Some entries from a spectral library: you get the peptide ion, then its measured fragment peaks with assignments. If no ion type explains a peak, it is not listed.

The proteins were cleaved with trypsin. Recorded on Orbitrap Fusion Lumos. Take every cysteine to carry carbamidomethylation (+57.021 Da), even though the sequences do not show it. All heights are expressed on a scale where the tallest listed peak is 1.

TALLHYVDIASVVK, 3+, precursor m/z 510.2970
[129.102,1.000] "y1-H2O+",[130.086,0.217] "y1-NH3+",[136.075,0.512] "immonium Y",[145.097,0.754] "a2+",[147.113,0.492] "y1+",[173.092,0.382] "b2+",[173.128,0.182] "y3++",[246.181,0.189] "y2+",
[298.213,0.186] "ALL internal",[364.235,0.228] "LLH internal",[432.283,0.152] "y4+",[435.270,0.098] "ALLH internal",[503.319,0.217] "y5+",[565.815,0.490] "y10++",[616.410,0.102] "y6+",[622.352,0.102] "y11++",
[731.430,0.221] "y7+",[830.495,0.281] "y8+",[913.472,0.094] "b8+",[993.561,0.519] "y9+"
P(correct): 99%

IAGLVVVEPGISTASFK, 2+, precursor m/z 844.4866
[147.113,0.041] "y1+",[242.150,0.179] "b3+",[268.166,0.191] "PGI internal",[294.181,0.044] "y2+",[327.240,0.111] "a4+",[341.219,0.426] "AGLV internal",[355.196,0.044] "PGIS internal",[355.235,0.207] "b4+",
[381.214,0.080] "y3+",[426.308,0.125] "a5+",[452.251,0.098] "y4+",[454.303,0.226] "b5+",[525.377,0.040] "a6+",[527.283,0.050] "PGISTA internal",[553.295,0.084] "y5+",[553.375,0.085] "b6+",
[640.331,0.224] "y6+",[810.436,0.059] "y8+",[889.475,0.078] "y9-H2O+",[907.489,1.000] "y9+",[1018.523,0.154] "y10-H2O+",[1036.532,0.246] "y10+",[1135.601,0.378] "y11+",[1234.669,0.356] "y12+"
P(correct): 99%

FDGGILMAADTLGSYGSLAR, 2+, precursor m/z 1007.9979
[175.118,0.258] "y1+",[201.123,0.056] "SL internal",[217.135,0.076] "LM-CO internal",[227.174,0.056] "IL internal",[228.134,0.205] "GGI internal",[230.076,0.189] "DGG internal",[245.131,0.048] "LM internal",[246.155,0.056] "y2+",
[263.102,0.094] "b2+",[284.196,0.039] "GIL internal",[320.124,0.069] "b3+",[343.161,0.290] "DGGI internal",[349.147,0.056] "a4+",[359.130,0.088] "b4-H2O+",[377.144,0.310] "b4+",[462.234,0.318] "a5+",
[490.227,0.137] "b5+",[503.288,0.105] "y5+",[603.313,0.086] "b6+",[666.353,0.076] "y6+",[810.409,0.450] "y8+",[923.490,0.258] "y9+",[1024.539,0.686] "y10+",[1121.544,0.055] "y11-H2O+",
[1139.563,0.380] "y11+",[1210.602,0.695] "y12+",[1281.638,1.000] "y13+",[1395.658,0.067] "y14-NH3+",[1412.678,0.758] "y14+",[1525.763,0.556] "y15+"
P(correct): 99%

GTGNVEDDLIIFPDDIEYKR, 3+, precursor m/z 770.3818
[159.076,0.069] "b2+",[172.071,0.061] "GN internal",[175.118,0.232] "y1+",[198.087,0.043] "b3-H2O+",[199.179,0.040] "LI-CO internal",[201.122,0.101] "VE-CO internal",[215.138,0.089] "IE-CO internal",[227.174,0.084] "LI internal",
[229.118,0.091] "VE internal",[243.134,0.056] "IE internal",[344.145,0.083] "VED internal",[360.104,0.074] "EDD internal",[429.213,0.070] "b5+",[466.279,0.093] "y3+",[473.189,0.121] "EDDL internal",[518.258,0.273] "y8++",
[540.234,0.046] "b6-H2O+",[591.792,0.108] "y9++",[595.317,0.112] "y4+",[708.399,0.108] "y5+",[823.427,0.196] "y6+",[901.383,0.052] "b9+",[938.454,0.179] "y7+",[1018.485,0.081] "y8-NH3+",
[1035.508,1.000] "y8+",[1182.575,0.493] "y9+",[1295.656,0.378] "y10+",[1408.728,0.097] "y11+"
P(correct): 99%

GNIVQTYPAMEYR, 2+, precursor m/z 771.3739
[136.075,0.450] "immonium Y",[155.044,0.084] "b2-NH3+",[169.096,0.048] "PA internal",[172.071,0.591] "b2+",[175.118,0.173] "y1+",[200.139,0.033] "NI-CO internal",[228.134,0.088] "NI internal",[257.160,0.190] "a3+",
[265.118,0.055] "TY internal",[285.155,0.550] "b3+",[300.137,0.045] "PAM internal",[338.181,0.224] "y2+",[356.230,0.033] "a4+",[383.681,0.052] "y6++",[384.223,0.076] "b4+",[429.180,0.065] "PAME internal",
[467.221,0.039] "y3+",[570.763,0.049] "y9-H2O++",[669.304,0.065] "y5+",[749.330,0.081] "y6-NH3+",[766.353,0.913] "y6+",[929.416,0.461] "y7+",[1012.447,0.041] "y8-H2O+",[1030.462,0.805] "y8+",
[1140.508,0.218] "y9-H2O+",[1141.494,0.247] "y9-NH3+",[1158.521,1.000] "y9+",[1239.577,0.042] "y10-H2O+",[1257.587,0.436] "y10+"
P(correct): 99%

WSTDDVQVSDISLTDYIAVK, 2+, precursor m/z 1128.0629
[159.091,1.000] "immonium W",[189.087,0.209] "ST internal",[201.122,0.215] "IS internal",[217.081,0.273] "TD internal",[228.135,0.264] "VQ internal",[246.182,0.254] "y2+",[256.109,0.301] "b2-H2O+",[274.119,0.391] "b2+",
[317.219,0.739] "y3+",[332.108,0.688] "TDD internal",[343.161,0.246] "DVQ internal",[357.161,0.438] "b3-H2O+",[380.147,0.233] "TDY internal",[403.182,0.449] "SDIS internal",[419.141,0.717] "STDD internal",[430.194,0.234] "QVSD internal",
[430.303,0.397] "y4+",[493.227,0.224] "LTDY internal",[587.213,0.455] "b5-H2O+",[593.366,0.669] "y5+",[605.219,0.318] "b5+",[686.277,0.195] "b6-H2O+",[704.291,0.386] "b6+",[708.389,0.382] "y6+",
[809.439,0.459] "y7+",[922.523,0.237] "y8+",[931.400,0.199] "b8+",[1009.543,0.602] "y9+",[1122.652,0.273] "y10+",[1237.671,0.255] "y11+",[1324.694,0.843] "y12+",[1423.752,0.472] "y13+",
[1424.763,0.546] "y13+ iso1",[1534.818,0.464] "y14-NH3+",[1551.834,0.285] "y14+"
P(correct): 99%